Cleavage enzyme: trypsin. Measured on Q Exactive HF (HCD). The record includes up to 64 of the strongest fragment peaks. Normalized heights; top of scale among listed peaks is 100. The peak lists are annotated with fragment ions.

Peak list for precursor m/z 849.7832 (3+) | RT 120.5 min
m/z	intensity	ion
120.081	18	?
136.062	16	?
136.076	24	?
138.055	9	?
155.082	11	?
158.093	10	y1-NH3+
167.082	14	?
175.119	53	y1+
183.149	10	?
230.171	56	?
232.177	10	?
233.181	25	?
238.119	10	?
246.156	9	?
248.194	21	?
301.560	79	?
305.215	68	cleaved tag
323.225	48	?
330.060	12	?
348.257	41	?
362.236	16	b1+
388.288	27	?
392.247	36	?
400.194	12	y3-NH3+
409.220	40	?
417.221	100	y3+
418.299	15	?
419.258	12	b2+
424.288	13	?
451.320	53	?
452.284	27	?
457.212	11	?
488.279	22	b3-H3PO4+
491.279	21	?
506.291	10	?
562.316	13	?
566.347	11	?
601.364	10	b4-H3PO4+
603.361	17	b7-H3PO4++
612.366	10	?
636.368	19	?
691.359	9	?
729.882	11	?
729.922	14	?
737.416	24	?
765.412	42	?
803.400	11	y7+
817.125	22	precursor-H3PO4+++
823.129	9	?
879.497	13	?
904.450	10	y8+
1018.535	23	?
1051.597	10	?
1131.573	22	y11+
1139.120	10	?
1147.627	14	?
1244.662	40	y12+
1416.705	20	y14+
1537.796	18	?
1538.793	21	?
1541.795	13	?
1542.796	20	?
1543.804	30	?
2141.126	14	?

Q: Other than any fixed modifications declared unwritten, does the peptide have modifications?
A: Reportable modification: yes; a TMTpro tag on the N-terminus, phosphorylation on S3 and a TMTpro tag on K5.

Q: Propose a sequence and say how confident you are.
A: [+304.2071]-GGS[+79.9663]LK[+304.2071]GDIGGLTSALDNQR, 99%

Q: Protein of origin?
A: Voltage-dependent R-type calcium channel subunit alpha-1E (Cacna1e, Q61290), residues 854 to 872.

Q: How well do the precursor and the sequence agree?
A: Referenced to the computed m/z of 849.7856, the error is -2.9 ppm.

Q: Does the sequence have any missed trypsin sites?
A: Yes, 1; the enzyme did not cut after K5.